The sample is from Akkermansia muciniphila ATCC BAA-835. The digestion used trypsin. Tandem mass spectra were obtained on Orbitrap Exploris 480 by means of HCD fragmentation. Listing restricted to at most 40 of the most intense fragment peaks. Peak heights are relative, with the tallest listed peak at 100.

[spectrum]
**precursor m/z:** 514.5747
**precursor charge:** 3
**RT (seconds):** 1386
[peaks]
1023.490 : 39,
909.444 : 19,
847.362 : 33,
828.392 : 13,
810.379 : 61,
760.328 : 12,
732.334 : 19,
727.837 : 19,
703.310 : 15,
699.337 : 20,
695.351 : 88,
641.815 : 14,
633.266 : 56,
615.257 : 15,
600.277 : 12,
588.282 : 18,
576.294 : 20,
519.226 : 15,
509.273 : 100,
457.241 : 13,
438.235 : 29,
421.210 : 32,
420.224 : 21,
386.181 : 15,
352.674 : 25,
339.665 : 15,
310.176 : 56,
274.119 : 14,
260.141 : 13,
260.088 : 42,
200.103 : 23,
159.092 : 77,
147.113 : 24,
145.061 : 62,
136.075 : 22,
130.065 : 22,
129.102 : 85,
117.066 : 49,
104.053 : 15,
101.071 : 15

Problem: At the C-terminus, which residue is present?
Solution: K = lysine.

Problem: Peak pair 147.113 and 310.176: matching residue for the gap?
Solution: The difference is 163.063, which corresponds to tyrosine (Y), residue mass 163.063.

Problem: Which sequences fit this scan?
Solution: SGDMKNVDWAQYK (99%)

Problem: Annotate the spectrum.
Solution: 147.113 [y1], 310.176 [y2], 438.235 [y3], 509.273 [y4], 695.351 [y5], 810.379 [y6], 909.444 [y7], 1023.490 [y8], 576.294 [y9^2+], 641.815 [y10^2+], 699.337 [y11^2+], 727.837 [y12^2+], 145.061 [b2], 260.088 [b3], 519.226 [b5], 633.266 [b6], 732.334 [b7], 847.362 [b8], 129.102 [y1-H2O], 420.224 [y3-H2O], 421.210 [y3-NH3], 339.665 [y5-NH3^2+], 615.257 [b6-H2O], 117.066 [a2], 200.103 [int(AQ)], 260.141 [int(MK)], 386.181 [int(WAQ)], 457.241 [int(KNVD)], 101.071 [immonium Q], 104.053 [immonium M], 136.075 [immonium Y], 159.092 [immonium W]

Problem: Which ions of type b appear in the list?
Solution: b2, b3, b5, b6, b7 and b8.